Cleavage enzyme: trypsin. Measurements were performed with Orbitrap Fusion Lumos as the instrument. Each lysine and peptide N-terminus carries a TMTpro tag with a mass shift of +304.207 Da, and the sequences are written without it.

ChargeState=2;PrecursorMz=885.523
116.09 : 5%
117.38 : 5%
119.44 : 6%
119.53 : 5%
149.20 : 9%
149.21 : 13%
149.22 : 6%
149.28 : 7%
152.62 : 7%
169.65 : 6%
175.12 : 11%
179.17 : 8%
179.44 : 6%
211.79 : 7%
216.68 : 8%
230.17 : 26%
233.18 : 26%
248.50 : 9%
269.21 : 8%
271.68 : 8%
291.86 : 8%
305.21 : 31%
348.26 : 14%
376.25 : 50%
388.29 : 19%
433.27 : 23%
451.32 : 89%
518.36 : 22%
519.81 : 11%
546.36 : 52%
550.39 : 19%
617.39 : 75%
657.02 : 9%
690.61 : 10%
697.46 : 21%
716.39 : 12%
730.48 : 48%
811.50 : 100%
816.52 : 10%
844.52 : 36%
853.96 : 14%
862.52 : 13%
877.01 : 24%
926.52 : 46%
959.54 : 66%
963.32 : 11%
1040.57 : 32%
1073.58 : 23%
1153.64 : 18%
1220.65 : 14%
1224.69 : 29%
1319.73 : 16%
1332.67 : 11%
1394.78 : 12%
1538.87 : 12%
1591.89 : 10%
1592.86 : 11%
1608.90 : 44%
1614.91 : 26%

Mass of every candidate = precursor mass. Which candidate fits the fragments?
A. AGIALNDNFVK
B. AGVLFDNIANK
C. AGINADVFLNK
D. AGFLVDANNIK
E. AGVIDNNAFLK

A; AGIALNDNFVK.

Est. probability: 0.99
Peaks accounted for: 305.21 cleaved tag; 348.26 a1+; 376.25 b1+; 433.27 b2+; 451.32 y1+; 518.36 a3+; 546.36 b3+; 550.39 y2+; 617.39 b4+; 697.46 y3+; 730.48 b5+; 811.50 y4+; 816.52 a6+; 844.52 b6+; 877.01 prec-NH3++; 926.52 y5+; 959.54 b7+; 1040.57 y6+; 1073.58 b8+; 1153.64 y7+; 1220.65 b9+; 1224.69 y8+; 1319.73 b10+; 1394.78 y10+